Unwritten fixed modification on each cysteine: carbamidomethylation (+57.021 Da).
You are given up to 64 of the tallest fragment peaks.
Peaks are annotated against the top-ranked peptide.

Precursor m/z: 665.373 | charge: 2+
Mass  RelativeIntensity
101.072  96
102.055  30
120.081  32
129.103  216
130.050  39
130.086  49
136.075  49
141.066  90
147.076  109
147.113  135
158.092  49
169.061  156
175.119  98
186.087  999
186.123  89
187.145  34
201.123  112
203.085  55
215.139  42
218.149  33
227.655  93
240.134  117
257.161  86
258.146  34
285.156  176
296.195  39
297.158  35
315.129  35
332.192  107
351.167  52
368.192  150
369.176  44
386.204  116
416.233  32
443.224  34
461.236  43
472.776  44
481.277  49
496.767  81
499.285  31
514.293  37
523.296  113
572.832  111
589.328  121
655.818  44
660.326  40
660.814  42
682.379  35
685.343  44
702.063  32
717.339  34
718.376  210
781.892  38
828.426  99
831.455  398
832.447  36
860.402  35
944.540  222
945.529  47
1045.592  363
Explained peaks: imm(E) 102.055, y1-H2O+ 129.103, y1-NH3+ 130.086, y1+ 147.113, a2+ 158.092, b2-NH3+ 169.061, b2+ 186.087, int TL-CO 187.145, y2-NH3+ 201.123, int TL 215.139, y2+ 218.149, int EK-H2O 240.134, a3+ 257.161, int EK 258.146, b3+ 285.156, int ENA 315.129, y3+ 332.192, b4-H2O+ 368.192, b4-NH3+ 369.176, b4+ 386.204, y7++ 416.233, y4-H2O+ 443.224, y4+ 461.236, y8++ 472.776, b5-H2O+ 481.277, b5+ 499.285, y9-H2O++ 514.293, y9++ 523.296, y10++ 572.832, y5+ 589.328, y6+ 718.376, y7+ 831.455, y8+ 944.540, y9+ 1045.592
Suggested sequence: ANVTLLEKENAK
Assignment confidence: 99%
Mods: none
Explained intensity: 75%
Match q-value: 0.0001
Protein: PspA/IM30 family protein (MXAN_5703, Q1D0I2)
Precursor neutral mass: 1328.731 Da

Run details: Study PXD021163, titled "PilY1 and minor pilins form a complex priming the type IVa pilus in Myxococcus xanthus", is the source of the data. The sample derives from Myxococcus xanthus DK 1622. Protein cleavage by trypsin. For these measurements the instrument was Q Exactive.